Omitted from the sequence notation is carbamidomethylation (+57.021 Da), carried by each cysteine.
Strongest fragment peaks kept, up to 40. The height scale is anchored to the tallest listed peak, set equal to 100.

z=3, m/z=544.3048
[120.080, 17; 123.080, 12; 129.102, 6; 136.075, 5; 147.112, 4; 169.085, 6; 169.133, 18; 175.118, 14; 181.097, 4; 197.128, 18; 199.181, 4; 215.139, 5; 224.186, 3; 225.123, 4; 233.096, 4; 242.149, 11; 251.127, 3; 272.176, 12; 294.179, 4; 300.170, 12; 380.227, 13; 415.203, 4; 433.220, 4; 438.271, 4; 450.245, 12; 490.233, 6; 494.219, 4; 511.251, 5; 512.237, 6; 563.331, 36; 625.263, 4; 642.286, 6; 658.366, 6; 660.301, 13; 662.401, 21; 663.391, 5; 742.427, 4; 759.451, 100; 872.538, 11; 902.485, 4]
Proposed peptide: QLADTMVLPVIQFR
How sure: 99%
Mods: none; Chemical formula: C74H123N19O20S; Calculated monoisotopic mass: 1629.8912 Da; Precursor error: +0.8 ppm; Stretches of unproven order: Q1-L2, A3-M6, Q12-F13
Marked peaks: 175.118 (y1) | 450.245 (y3) | 563.331 (y4) | 662.401 (y5) | 759.451 (y6) | 380.227 (y6²⁺) | 872.538 (y7) | 242.149 (b2) | 660.301 (b6) | 433.220 (y3-NH3) | 742.427 (y6-NH3) | 225.123 (b2-NH3) | 511.251 (b5-H2O) | 512.237 (b5-NH3) | 642.286 (b6-H2O) | 169.133 (internal PV-CO) | 197.128 (internal PV) | 233.096 (internal TM) | 438.271 (internal PVIQ) | 120.080 (imm(F))

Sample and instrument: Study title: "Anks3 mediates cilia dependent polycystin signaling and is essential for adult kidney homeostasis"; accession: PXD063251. In terms of species, the sample is from Mus musculus. Experimental condition: strain: Pkd1 flox/flox; Pax8rtTA; TetOCre; material: primary kidney cell culture; extract: anti-Anks3 immunoprecipitate, 75 kDa gel band. Digestion: trypsin. These spectra were measured on Q Exactive Plus.